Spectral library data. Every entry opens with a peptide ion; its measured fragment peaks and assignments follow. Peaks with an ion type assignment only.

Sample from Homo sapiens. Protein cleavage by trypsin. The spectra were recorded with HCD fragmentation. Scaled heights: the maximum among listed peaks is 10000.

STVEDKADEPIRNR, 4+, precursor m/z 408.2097
	161.092 1643 a(2)
	171.077 317 b(2)-H2O
	173.129 586 int. TV-CO
	175.119 121 y(1)
	183.113 161 int. TV-H2O
	189.087 1332 b(2)
	201.123 721 int. TV
	229.118 409 int. VE
	244.129 121 int. DK
	270.146 157 b(3)-H2O
	328.204 858 y(5) 2+
	361.193 359 y(12) 4+
	366.872 332 y(9) 3+
	383.723 123 y(6)-H2O 2+
	386.452 151 y(13) 4+
	386.700 259 y(13) 4+ iso1
	392.725 2086 y(6) 2+
	403.708 2747 precursor-H2O 4+
	403.959 3057 precursor-NH3 4+
	448.230 1687 y(11) 3+
	450.240 760 y(7) 2+
	481.252 10000 y(12) 3+
	485.756 1466 y(8) 2+
	514.934 2355 y(13) 3+
	549.806 913 y(9) 2+
	598.806 109 y(10)-NH3 2+
	607.318 2312 y(10) 2+
	662.830 285 b(12)-NH3 2+
	663.334 287 b(12)-NH3 2+ iso1
	671.840 1604 y(11) 2+
Reliability: 0.99

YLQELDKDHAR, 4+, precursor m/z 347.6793
	110.072 522 imm. H
	136.076 10000 imm. Y
	175.119 1464 y(1)
	192.111 844 y(3) 2+
	230.114 217 int. QE-CO
	240.097 491 int. QE-H2O
	242.149 470 int. LQ
	244.129 376 int. DK
	246.156 1764 y(2)
	249.160 1803 a(2)
	249.626 311 y(4) 2+
	253.093 440 int. DH
	258.110 343 int. QE
	277.154 368 b(2)
	304.666 333 y(5)-H2O 2+
	305.159 572 y(5)-NH3 2+
	313.672 1906 y(5) 2+
	362.180 521 y(6)-H2O 2+
	371.186 2418 y(6) 2+
	383.215 4187 y(3)
	405.214 235 b(3)
	427.728 1321 y(7) 2+
	480.233 204 y(4)-H2O
	481.219 222 y(4)-NH3
	483.243 2035 y(8)-H2O 2+
	492.248 847 y(8) 2+
	498.242 3740 y(4)
	547.271 469 y(9)-H2O 2+
	547.766 2571 y(9)-NH3 2+
	556.281 260 y(9) 2+
	626.336 1215 y(5)
	723.358 222 y(6)-H2O
	741.365 1400 y(6)
	854.447 407 y(7)
Reliability: 0.99

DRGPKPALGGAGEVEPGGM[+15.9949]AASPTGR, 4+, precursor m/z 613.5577
	141.103 404 int. PA-CO
	155.082 779 int. GP
	169.098 1384 int. PA
	175.120 482 y(1)
	199.108 353 int. PT
	205.065 457 int. GM[+15.9949]
	212.104 2283 int. PGG
	215.626 333 y(4) 2+
	229.118 375 int. EV
	272.135 494 b(2)
	333.187 305 y(3)
	359.141 2886 int. PGGM[+15.9949]
	413.215 583 y(4)-NH3
	430.242 4678 y(4)
	477.246 2118 y(11)-CH4SO 2+
	500.242 531 y(5)-NH3
	501.212 477 int. PGGM[+15.9949]AA
	509.246 9292 y(11) 2+
	510.784 597 b(11) 2+
	517.275 8354 y(5)
	539.291 571 b(12) 2+
	554.309 1913 b(5)
	588.313 5630 y(6)
	594.815 552 b(13)-H2O 2+
	603.816 4126 b(13) 2+
	653.352 2345 b(14) 2+
	659.350 6562 y(7)
	708.870 519 b(15)-H2O 2+
	717.873 10000 b(15) 2+
	814.416 507 b(18)-H2O 2+
	814.917 809 b(18)-NH3 2+
	823.425 1689 b(18) 2+
	856.434 628 y(10)-CH4SO
	896.929 449 b(19) 2+
	920.428 723 y(10)
Reliability: 0.99